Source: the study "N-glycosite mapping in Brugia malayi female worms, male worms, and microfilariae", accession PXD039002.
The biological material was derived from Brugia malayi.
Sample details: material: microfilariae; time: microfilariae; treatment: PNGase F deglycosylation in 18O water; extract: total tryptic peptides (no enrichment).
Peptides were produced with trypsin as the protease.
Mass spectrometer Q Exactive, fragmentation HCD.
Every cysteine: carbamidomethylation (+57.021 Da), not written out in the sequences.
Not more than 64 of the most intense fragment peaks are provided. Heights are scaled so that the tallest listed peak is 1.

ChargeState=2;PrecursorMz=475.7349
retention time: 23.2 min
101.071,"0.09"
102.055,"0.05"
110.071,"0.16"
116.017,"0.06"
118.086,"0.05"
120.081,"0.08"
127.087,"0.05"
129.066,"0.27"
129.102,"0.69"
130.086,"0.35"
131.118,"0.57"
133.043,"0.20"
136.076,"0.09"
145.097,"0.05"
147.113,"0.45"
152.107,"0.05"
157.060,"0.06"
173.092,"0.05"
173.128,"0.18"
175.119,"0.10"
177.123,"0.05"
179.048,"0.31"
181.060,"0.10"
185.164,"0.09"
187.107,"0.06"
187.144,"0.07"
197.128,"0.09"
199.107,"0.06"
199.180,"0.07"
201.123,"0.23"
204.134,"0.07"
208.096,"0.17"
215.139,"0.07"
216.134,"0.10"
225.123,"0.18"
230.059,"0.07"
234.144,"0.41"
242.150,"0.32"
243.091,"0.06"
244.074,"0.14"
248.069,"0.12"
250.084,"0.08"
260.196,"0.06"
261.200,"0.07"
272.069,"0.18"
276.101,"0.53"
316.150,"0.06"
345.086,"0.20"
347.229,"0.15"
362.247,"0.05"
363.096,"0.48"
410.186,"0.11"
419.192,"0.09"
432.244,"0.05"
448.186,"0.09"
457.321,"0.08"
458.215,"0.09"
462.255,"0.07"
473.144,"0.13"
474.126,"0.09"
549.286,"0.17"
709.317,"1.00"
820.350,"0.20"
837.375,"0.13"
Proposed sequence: LQCSDISK
ID confidence: firm, 99%
Elemental formula: C38H67N11O15S; Calculated mass: 949.4539 Da; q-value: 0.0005; Protein match: Fibronectin type III domain containing protein (Bm4801, A0A4E9F3V9); Species: Brugia malayi; Residues the ladder does not order: none
Ions assigned: 101.07 = immonium Q | 129.10 = y1-H2O | 130.09 = y1-NH3 | 133.04 = immonium C(cam) | 147.11 = y1 | 216.13 = y2-H2O | 225.12 = b2-NH3 | 234.14 = y2 | 242.15 = b2 | 316.15 = internal-SDI | 345.09 = internal-CSD-H2O | 347.23 = y3 | 363.10 = internal-CSD | 410.19 = y7-H2O^2 | 419.19 = y7^2 | 462.26 = y4 | 549.29 = y5 | 709.32 = y6 | 820.35 = y7-NH3 | 837.38 = y7